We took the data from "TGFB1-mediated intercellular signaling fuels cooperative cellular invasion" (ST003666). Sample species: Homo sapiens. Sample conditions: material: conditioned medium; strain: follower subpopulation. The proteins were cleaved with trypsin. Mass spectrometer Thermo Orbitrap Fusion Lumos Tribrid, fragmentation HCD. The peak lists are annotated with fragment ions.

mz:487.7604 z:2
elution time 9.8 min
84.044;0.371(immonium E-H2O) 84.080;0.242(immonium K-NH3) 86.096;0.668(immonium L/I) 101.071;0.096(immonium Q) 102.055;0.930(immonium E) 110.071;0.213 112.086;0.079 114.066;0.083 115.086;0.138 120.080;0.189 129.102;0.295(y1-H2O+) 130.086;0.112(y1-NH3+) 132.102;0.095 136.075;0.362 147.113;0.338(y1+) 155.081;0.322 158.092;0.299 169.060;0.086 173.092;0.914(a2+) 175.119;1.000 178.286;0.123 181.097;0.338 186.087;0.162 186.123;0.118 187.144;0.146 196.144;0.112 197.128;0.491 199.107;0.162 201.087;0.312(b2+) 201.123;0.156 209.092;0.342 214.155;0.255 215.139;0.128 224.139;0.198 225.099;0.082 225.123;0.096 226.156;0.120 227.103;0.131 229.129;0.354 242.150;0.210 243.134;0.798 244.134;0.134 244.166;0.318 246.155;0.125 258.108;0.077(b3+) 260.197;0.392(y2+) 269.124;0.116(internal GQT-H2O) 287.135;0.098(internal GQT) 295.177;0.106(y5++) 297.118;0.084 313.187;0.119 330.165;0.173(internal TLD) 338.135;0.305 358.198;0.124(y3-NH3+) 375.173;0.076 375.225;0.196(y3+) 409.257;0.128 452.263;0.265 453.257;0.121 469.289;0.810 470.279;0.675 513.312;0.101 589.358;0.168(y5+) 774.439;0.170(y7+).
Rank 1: AEGQTLDLK (prob. 0.99)
Modified residues: none
Chemical formula: C41H71N11O16
Error: -1.8 ppm
Explained intensity: 36%
Bond coverage: 6 of 8
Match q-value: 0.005
Species: Homo sapiens
Cleavage: one end was not made by the enzyme